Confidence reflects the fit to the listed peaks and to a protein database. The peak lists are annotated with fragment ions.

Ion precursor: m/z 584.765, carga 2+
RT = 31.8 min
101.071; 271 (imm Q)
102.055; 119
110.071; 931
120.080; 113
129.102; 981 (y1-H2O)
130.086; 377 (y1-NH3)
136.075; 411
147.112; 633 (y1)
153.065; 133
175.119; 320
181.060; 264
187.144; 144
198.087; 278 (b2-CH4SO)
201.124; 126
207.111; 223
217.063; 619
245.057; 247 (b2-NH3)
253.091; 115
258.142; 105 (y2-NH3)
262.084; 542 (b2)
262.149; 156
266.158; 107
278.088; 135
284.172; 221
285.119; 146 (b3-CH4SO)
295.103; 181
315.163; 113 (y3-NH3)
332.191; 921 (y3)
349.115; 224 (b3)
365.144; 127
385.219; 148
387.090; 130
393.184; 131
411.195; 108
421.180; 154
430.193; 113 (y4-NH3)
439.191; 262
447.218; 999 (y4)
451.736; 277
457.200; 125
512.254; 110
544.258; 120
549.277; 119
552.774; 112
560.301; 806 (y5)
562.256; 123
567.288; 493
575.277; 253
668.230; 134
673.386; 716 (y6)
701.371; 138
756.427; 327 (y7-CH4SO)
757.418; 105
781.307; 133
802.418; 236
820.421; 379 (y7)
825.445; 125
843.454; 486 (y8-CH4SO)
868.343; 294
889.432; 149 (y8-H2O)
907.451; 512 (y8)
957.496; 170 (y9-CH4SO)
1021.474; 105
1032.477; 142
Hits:
- M[Oxidation]NSM[Oxidation]LIDGQK [90%]
Formula: C46H81N13O18S2; Share of listed intensity explained: 53%; Bonds covered: 7 of 9; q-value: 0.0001; Protein: Beta-ketoadipate enol-lactone hydrolase, putative (VC_0522, Q9KUJ8); Organism: Vibrio cholerae; Order taken from the database: M1-N2, G8-Q9

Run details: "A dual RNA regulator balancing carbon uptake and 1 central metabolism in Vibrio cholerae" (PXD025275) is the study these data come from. The specimen is from Vibrio cholerae O1 biovar El Tor str. N16961. Experimental condition: material: cell lysate immunoprecipitate; genotype: wild type with SPA-tagged vcdP over-expression plasmid; treatment: anti-FLAG pull-down; medium: LB; time: mid-log phase. Proteins were proteolysed with trypsin. Which instrument and fragmentation? Q Exactive Plus and HCD.